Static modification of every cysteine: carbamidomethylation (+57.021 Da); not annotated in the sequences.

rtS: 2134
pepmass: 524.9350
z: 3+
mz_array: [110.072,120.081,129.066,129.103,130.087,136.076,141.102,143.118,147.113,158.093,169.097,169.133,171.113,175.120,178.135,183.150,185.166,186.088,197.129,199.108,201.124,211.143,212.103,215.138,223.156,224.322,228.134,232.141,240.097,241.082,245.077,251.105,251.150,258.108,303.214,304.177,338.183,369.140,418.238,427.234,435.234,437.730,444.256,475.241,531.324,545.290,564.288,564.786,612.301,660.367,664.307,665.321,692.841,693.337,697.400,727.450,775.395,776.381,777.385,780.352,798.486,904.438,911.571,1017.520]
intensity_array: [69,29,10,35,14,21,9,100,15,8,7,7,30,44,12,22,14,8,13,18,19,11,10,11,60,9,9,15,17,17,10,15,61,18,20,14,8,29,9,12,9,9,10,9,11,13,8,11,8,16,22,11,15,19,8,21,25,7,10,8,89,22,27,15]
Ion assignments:
| m/z | ion |
|---|---|
| 147.11 | y1 +K |
| 303.21 | y2 +R |
| 418.24 | y3 +D |
| 531.32 | y4 +L |
| 660.37 | y5 +E |
| 775.40 | y6 +D |
| 904.44 | y7 +E |
| 1017.52 | y8 +L |
| 171.11 | b2 +AV |
| 129.10 | y1-H2O |
| 130.09 | y1-NH3 |
| 564.29 | y9-H2O++ |
| 564.79 | y9-NH3++ |
| 692.84 | y11-H2O++ |
| 693.34 | y11-NH3++ |
| 143.12 | a2 |
Plausible peptides:
#1 AVQEQLEDELDRK [99%]
PTMs: none; Chemical formula: C65H109N19O26; Mass error: +2.6 ppm; Intensity explained: 29%; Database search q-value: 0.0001; Measured neutral mass: 1571.783 Da

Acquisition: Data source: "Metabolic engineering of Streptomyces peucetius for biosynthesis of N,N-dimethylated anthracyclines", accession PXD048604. The sample was sourced from Streptomyces peucetius subsp. caesius. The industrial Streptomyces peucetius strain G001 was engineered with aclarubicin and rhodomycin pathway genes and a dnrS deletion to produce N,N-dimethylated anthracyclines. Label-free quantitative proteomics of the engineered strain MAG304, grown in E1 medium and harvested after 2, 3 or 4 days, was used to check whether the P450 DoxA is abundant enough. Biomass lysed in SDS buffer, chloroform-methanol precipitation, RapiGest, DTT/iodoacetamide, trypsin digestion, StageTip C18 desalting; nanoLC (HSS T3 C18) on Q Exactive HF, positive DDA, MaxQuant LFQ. Proteolysis was carried out with trypsin. Fragmentation by HCD; spectra measured on Q Exactive HF.